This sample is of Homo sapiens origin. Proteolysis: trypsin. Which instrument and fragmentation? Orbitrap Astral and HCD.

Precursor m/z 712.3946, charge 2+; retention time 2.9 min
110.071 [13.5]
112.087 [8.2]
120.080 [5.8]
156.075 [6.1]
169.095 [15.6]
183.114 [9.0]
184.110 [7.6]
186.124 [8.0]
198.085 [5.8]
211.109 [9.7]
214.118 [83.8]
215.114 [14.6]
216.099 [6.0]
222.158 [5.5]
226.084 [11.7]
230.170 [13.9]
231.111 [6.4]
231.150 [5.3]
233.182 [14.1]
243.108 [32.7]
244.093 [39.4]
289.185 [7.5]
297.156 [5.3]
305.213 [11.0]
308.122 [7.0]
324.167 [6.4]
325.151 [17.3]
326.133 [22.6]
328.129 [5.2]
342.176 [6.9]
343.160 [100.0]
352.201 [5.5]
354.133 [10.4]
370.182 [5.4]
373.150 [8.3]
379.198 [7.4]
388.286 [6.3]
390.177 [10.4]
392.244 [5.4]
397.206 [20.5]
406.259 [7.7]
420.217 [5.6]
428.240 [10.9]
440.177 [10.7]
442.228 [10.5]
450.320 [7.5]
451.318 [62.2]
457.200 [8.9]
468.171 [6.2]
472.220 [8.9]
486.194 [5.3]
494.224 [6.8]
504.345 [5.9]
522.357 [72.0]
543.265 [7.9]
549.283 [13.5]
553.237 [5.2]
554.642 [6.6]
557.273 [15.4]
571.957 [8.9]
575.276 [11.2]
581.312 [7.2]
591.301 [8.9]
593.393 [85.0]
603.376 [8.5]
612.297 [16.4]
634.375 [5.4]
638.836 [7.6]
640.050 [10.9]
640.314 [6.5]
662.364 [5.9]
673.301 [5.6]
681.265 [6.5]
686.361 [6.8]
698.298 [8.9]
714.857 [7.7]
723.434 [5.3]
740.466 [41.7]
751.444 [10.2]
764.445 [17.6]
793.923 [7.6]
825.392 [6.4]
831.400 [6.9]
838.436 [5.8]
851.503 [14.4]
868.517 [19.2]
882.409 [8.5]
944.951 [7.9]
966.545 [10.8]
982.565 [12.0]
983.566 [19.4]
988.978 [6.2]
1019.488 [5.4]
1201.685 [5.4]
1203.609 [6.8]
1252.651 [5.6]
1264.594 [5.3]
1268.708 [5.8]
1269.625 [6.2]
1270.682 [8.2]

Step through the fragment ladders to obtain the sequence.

Neutral precursor mass: 1422.775 Da, from m/z 712.3946 at charge 2+.

Beginning at water plus a proton (19.018), read the y ions from the C-terminus:
y1 451.318: +432.300 = K(+304.21)
y2 522.357: +71.039 = A
y3 593.393: +71.036 = A
y4 740.466: +147.073 = F
y5 868.517: +128.051 = Q
y6 982.565: +114.048 = N
Taking the last y ion from MH+ leaves 441.22 = a gap (residues unknown)

b-ion series, N-terminus onward, starting at 1.007 (a proton):
b2 214.118: +213.111 = tentatively G + R, or N + V, order unknown
b3 343.160: +129.042 = E
b4 442.228: +99.068 = V
b? 831.400: +389.172 = a gap (residues unknown)
The whole peptide (MH+ - H2O) lies 574.37 above the last b ion, matching a gap (residues unknown)

Together the steps give [213.111 Da]EVNQFAAK(tmtpro), with each open stretch written as its mass.

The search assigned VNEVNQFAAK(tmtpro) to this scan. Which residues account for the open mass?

213.111 = VN (calculated 213.111)
The whole peptide comes to 1422.779 Da, against 1422.775 measured.

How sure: almost certain, 99%
Peak annotations: imm(F) at 120.080, a2 at 186.124, b2 at 214.118, internal NQ-CO at 215.114, internal NE-CO at 216.099, internal NE-H2O at 226.084, internal NQ at 243.108, internal NE at 244.093, intact tag at 305.213, b3-H2O at 325.151, b3-NH3 at 326.133, internal VNQ at 342.176, b3 at 343.160, internal NQF at 390.177, b4 at 442.228, y1 at 451.318, internal NEVN at 457.200, y2-H2O at 504.345, y2 at 522.357, y3 at 593.393, y4-NH3 at 723.434, y4 at 740.466, b7 at 831.400, y5 at 868.517, y6 at 982.565